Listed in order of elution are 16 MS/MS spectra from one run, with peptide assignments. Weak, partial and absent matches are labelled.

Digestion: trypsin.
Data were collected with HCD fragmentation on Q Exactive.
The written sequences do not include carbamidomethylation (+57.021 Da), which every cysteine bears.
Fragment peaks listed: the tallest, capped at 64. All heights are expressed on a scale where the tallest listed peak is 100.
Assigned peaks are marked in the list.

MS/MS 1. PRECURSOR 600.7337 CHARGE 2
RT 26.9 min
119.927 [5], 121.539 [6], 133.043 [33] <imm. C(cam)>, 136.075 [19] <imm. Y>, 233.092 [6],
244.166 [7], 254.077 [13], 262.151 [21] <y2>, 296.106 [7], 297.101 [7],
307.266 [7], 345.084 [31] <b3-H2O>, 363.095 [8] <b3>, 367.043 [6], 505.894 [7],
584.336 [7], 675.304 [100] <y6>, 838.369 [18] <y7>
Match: DSCYPSNDSR
Match confidence: moderate

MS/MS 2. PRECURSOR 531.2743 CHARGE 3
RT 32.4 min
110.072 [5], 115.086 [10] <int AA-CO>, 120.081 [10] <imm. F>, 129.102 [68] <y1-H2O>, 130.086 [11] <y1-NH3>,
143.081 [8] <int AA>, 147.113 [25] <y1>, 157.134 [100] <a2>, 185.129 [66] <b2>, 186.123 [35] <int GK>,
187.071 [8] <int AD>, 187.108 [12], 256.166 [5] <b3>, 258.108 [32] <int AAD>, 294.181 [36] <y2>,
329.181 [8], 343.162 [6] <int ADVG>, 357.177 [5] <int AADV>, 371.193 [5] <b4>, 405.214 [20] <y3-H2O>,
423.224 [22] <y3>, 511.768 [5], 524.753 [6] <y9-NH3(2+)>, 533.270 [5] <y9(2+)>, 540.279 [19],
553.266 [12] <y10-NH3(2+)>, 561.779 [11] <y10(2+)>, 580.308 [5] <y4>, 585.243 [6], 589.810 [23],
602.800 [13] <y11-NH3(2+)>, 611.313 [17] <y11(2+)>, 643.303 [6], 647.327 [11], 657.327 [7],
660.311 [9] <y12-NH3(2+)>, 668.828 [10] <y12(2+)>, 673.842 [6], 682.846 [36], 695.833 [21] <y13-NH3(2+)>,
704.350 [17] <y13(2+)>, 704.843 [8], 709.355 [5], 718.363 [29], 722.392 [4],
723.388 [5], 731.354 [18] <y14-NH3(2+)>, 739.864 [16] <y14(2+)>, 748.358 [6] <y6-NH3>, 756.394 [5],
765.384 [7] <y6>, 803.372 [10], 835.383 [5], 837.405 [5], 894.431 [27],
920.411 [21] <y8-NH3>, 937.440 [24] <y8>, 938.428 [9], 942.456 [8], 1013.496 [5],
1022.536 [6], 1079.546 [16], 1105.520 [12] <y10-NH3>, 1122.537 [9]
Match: LAADVGKGDGQR[+0.9840]EFK
Match confidence: strong
Theoretical neutral mass: 1590.8002 Da | Backbone bonds with an ion: 12 of 14

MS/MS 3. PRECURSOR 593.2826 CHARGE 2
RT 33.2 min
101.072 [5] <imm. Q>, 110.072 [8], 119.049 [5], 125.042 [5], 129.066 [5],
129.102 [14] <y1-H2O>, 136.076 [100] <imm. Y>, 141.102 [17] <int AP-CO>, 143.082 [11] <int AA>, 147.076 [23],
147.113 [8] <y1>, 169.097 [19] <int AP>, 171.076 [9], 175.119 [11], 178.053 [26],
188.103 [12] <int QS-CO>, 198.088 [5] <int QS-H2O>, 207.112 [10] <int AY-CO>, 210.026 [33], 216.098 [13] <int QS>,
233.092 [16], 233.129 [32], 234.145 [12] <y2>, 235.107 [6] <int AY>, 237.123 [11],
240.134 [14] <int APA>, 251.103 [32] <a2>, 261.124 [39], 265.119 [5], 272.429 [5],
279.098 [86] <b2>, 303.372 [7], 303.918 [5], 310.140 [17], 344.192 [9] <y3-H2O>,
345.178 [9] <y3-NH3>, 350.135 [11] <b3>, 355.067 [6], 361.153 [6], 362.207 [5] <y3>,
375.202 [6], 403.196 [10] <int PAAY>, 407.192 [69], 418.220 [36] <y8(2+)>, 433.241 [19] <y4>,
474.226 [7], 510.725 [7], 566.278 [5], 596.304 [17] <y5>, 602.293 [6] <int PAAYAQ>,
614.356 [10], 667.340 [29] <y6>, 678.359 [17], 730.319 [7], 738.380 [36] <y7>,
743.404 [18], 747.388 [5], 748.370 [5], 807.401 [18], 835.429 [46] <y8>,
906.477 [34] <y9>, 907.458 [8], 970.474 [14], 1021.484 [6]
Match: YDAPAAYAQSK with an M+1 precursor
Match confidence: very strong
Theoretical neutral mass: 1183.5510 Da | Backbone bonds with an ion: 9 of 10

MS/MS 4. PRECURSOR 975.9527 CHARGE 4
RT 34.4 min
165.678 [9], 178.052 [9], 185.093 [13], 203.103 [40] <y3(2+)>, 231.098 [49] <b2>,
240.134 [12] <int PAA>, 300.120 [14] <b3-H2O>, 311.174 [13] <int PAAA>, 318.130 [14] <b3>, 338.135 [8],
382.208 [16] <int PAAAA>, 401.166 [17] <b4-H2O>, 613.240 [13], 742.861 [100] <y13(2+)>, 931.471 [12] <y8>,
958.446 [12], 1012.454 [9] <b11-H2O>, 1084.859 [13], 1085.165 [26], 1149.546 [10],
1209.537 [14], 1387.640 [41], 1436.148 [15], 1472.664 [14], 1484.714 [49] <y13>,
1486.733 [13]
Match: TESTETPAAAAPEKTPTEN[+0.9840]GTTETPPEETPEKATEEK
Match confidence: weak

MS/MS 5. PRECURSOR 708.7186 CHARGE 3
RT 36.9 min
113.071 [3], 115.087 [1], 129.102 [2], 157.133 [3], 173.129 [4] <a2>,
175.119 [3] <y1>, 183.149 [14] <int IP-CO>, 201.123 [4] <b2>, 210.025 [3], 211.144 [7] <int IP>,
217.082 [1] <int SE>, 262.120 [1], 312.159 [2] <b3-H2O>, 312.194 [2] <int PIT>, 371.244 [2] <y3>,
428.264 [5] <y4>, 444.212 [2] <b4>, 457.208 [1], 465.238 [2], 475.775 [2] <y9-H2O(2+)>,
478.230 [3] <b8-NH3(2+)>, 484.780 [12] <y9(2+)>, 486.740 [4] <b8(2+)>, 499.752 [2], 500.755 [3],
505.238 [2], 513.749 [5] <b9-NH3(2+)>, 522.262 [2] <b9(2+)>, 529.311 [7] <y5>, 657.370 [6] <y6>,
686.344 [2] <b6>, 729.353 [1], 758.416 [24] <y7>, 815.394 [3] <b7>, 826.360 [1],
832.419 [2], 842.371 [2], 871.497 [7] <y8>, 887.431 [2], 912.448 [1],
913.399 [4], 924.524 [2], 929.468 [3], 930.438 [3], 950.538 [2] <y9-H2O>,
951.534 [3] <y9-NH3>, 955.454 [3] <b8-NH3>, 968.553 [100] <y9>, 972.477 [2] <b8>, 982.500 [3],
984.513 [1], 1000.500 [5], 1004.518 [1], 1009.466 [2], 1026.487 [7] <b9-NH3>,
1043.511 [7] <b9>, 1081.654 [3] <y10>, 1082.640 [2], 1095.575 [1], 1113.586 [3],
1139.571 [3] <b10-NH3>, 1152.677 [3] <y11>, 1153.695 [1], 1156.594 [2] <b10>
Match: ISENKNER[+0.9840]AIPITQTGPVR
Match confidence: strong
Theoretical neutral mass: 2123.1335 Da | Backbone bonds with an ion: 14 of 18

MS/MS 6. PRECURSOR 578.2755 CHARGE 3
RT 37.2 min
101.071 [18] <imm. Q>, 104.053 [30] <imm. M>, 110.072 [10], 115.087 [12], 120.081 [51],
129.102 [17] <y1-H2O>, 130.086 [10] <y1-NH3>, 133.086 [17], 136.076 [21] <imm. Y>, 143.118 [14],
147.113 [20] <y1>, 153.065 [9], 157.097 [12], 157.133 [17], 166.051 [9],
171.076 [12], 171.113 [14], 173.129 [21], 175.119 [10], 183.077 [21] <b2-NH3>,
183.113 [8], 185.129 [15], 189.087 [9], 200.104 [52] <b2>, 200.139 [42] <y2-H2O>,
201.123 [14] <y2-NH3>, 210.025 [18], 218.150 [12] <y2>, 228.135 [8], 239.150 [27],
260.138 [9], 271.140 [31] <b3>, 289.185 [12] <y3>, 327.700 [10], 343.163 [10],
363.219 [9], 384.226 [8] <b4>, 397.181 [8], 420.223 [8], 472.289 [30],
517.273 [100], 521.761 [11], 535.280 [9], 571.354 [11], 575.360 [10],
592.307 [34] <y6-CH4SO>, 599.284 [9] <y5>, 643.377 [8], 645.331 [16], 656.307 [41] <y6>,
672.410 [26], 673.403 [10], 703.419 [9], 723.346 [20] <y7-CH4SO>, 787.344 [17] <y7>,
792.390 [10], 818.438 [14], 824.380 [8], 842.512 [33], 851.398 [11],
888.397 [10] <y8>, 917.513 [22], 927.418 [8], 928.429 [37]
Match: AQALRDTSTMGYM[+15.9949]AAK with an M+2 precursor
Match confidence: strong
Theoretical neutral mass: 1729.8127 Da | Backbone bonds with an ion: 10 of 15

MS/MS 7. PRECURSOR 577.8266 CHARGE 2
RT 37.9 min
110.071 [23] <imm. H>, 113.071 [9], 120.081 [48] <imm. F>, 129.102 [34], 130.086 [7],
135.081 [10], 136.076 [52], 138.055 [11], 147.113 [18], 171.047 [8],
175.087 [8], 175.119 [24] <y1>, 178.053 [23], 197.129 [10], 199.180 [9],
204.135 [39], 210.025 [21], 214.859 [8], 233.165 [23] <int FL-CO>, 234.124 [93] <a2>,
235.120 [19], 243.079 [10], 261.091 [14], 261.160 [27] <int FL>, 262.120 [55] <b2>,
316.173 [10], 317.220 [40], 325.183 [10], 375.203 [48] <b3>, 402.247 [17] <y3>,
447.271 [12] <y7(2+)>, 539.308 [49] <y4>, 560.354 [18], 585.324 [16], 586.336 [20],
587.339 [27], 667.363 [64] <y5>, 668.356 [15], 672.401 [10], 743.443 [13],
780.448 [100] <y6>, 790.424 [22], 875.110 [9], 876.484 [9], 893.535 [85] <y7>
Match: NFLLQHNIR
Match confidence: very strong
Theoretical neutral mass: 1153.6356 Da | Backbone bonds with an ion: 6 of 8

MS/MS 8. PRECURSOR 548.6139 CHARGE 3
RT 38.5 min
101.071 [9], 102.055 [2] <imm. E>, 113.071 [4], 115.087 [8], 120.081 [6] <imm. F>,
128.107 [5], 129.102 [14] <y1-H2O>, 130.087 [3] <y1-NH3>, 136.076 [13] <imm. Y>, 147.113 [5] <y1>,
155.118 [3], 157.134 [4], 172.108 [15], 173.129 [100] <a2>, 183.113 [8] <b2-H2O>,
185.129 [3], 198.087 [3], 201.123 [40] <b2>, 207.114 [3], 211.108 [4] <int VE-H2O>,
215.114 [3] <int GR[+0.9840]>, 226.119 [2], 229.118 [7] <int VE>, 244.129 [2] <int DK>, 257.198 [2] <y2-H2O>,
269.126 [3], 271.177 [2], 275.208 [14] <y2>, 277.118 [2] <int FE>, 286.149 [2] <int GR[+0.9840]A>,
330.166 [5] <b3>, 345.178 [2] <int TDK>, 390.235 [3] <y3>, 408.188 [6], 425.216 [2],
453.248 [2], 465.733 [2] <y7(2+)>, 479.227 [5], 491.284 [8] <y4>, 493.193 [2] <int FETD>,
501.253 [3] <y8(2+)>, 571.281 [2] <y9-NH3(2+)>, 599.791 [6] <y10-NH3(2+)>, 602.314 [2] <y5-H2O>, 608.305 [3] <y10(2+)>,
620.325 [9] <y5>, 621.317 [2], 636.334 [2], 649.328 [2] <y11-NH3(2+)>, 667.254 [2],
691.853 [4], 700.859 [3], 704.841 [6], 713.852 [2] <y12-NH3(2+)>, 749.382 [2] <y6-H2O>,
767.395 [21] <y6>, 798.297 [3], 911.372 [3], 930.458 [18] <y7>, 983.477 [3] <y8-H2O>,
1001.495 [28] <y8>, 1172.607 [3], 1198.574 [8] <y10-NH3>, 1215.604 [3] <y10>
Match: TVEVGR[+0.9840]AYFETDKK
Match confidence: strong
Theoretical neutral mass: 1642.8203 Da | Backbone bonds with an ion: 11 of 13

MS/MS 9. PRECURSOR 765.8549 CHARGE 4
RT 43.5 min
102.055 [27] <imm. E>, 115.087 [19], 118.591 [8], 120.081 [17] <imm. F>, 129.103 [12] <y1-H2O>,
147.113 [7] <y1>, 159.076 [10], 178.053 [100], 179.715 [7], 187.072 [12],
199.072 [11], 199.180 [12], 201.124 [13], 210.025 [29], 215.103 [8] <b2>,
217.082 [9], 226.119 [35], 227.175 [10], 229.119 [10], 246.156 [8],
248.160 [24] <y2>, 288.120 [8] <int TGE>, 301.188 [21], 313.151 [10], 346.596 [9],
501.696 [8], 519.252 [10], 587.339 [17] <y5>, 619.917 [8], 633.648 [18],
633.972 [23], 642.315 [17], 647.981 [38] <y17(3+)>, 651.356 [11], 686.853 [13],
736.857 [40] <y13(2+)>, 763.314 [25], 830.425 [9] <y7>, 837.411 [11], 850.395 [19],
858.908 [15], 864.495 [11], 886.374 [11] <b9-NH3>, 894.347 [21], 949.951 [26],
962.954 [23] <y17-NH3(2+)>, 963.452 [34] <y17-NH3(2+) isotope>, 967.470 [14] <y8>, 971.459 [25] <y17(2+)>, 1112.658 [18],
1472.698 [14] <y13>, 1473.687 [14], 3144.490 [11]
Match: VDNSSLTGESEPQ[+0.9840]SRGAEFTHENPLETK
Match confidence: weak
Also possible: VDN[+0.9840]SSLTGESEPQSRGAEFTHENPLETK [very weak]; VDNSSLTGESEPQSRGAEFTHEN[+0.9840]PLETK [very weak]

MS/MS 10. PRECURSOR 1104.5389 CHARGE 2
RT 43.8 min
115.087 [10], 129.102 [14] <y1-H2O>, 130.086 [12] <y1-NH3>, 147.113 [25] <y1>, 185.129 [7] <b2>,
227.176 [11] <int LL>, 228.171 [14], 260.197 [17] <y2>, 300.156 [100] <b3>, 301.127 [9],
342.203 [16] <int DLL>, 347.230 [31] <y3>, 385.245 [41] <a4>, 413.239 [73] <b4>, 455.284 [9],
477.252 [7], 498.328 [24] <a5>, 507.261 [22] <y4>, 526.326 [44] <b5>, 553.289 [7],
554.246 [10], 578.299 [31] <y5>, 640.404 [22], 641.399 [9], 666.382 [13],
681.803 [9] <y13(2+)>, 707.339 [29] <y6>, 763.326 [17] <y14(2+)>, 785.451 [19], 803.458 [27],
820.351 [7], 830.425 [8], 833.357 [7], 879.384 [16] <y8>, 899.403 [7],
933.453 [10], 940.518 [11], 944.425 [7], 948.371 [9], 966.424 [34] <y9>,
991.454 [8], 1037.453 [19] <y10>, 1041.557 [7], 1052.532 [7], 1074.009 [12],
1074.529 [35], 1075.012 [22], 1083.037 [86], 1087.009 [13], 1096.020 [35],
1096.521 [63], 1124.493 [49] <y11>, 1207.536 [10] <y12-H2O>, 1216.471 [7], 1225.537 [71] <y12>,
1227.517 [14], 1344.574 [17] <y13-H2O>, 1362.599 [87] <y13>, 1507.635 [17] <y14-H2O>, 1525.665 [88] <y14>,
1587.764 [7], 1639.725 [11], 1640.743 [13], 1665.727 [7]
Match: LADLLRYHTSASGDEACSLK with an M+1 precursor
Match confidence: very strong
Theoretical neutral mass: 2206.0688 Da | Backbone bonds with an ion: 17 of 19

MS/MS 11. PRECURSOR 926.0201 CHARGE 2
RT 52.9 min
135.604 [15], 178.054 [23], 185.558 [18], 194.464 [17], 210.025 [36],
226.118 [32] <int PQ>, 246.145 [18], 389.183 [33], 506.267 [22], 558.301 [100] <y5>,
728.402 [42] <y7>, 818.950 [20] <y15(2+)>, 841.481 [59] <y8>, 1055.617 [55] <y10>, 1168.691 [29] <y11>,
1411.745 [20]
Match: LTPQDQLTIIAVPQASR
Match confidence: strong
Theoretical neutral mass: 1850.0262 Da | Backbone bonds with an ion: 6 of 16

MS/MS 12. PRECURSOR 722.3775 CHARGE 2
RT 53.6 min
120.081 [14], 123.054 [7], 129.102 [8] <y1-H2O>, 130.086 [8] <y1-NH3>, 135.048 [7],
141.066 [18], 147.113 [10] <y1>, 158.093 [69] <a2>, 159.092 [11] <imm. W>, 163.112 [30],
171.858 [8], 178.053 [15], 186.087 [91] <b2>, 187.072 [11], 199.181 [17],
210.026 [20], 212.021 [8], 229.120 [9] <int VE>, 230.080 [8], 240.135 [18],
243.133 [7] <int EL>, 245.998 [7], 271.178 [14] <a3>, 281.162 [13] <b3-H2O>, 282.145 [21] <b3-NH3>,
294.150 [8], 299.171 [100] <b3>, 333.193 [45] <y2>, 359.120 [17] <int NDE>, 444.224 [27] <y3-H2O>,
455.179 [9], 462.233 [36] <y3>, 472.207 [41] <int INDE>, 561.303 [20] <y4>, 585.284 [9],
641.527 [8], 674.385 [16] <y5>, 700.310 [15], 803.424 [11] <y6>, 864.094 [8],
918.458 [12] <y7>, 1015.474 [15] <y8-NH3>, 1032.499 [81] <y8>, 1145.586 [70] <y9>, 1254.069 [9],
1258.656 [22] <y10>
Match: NALINDELVEWK
Match confidence: very strong
Theoretical neutral mass: 1442.7405 Da | Backbone bonds with an ion: 10 of 11

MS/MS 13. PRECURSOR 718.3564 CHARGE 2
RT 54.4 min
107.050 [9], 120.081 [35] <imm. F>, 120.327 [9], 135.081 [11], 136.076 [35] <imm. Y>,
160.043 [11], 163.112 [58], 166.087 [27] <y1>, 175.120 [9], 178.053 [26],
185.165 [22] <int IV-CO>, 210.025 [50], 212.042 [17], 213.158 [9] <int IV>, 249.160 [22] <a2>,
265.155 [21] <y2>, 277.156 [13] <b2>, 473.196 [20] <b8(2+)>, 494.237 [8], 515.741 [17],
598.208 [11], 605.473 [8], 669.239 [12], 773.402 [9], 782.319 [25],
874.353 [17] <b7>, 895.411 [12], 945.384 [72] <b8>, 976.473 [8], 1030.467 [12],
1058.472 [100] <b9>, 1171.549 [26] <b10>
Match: YLANCHDAIIVF
Match confidence: very strong
Theoretical neutral mass: 1434.6966 Da | Backbone bonds with an ion: 6 of 11

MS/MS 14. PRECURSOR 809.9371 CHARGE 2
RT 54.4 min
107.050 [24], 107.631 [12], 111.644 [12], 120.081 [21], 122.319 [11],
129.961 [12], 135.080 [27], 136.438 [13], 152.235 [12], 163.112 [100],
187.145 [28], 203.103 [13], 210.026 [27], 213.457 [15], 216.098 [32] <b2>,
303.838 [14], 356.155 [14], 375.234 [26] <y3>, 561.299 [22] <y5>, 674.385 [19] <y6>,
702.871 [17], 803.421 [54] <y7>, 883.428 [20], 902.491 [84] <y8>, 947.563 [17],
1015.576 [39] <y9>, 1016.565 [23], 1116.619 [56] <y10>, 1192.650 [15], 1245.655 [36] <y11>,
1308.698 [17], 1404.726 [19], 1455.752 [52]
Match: TNRETIVEIADSIR with an M+2 precursor
Match confidence: very strong
Theoretical neutral mass: 1615.8529 Da | Backbone bonds with an ion: 9 of 13

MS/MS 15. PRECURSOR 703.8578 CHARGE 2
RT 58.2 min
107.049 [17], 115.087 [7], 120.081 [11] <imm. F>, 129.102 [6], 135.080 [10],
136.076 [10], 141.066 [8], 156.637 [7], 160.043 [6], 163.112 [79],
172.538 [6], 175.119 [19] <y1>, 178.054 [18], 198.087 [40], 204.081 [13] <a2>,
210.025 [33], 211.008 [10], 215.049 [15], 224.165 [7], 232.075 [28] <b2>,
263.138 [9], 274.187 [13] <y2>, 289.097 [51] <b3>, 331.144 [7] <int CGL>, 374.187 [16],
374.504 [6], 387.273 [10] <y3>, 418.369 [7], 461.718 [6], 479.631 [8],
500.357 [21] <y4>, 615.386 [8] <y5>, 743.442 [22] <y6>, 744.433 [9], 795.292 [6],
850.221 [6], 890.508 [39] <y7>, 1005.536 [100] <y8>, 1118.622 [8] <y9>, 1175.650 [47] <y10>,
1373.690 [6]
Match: ACGLN[+0.9840]FQDLIVR
Match confidence: very strong
Theoretical neutral mass: 1405.7024 Da | Backbone bonds with an ion: 10 of 11

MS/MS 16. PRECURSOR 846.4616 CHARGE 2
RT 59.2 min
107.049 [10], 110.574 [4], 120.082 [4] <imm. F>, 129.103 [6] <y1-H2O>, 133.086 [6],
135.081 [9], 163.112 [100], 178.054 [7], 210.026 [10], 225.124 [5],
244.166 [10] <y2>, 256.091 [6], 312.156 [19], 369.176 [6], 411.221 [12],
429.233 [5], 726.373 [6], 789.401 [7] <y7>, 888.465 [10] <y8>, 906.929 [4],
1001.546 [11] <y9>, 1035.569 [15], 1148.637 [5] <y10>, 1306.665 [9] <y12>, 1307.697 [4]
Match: RDLGTFLVESLSEPK with an M+1 precursor
Match confidence: strong
Theoretical neutral mass: 1689.8938 Da | Backbone bonds with an ion: 6 of 14